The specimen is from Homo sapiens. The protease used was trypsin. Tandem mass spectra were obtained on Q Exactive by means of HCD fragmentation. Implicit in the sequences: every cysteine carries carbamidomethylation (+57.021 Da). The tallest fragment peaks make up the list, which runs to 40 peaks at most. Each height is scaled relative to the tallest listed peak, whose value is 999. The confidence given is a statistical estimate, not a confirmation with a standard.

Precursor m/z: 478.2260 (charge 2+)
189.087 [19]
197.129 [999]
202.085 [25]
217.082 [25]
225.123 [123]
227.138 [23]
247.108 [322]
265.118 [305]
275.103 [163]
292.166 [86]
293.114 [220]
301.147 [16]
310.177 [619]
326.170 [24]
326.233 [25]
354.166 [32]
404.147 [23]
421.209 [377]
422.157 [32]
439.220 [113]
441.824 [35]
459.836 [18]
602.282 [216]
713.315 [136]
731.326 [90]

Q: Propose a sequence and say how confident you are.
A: [Gln->pyro-Glu]-QIEYEYK
Confidence: secure, 99%

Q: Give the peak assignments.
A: {"a2": 197.129, "b2": 225.123, "EY-CO internal": 265.118, "EY-H2O internal": 275.103, "y2-H2O": 292.166, "EY internal": 293.114, "y2": 310.177, "a3": 326.170, "b3": 354.166, "EYE-H2O internal": 404.147, "y3-H2O": 421.209, "EYE internal": 422.157, "y3": 439.220, "y4": 602.282, "y5-H2O": 713.315, "y5": 731.326}

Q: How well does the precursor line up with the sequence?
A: Compared with the calculated m/z (478.2240), the error amounts to +4.2 ppm.

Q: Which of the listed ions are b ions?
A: b2 and b3.

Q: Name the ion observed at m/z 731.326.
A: At m/z 731.326 the ion is y5, which denotes the last 5 residues (EYEYK), charge 1+.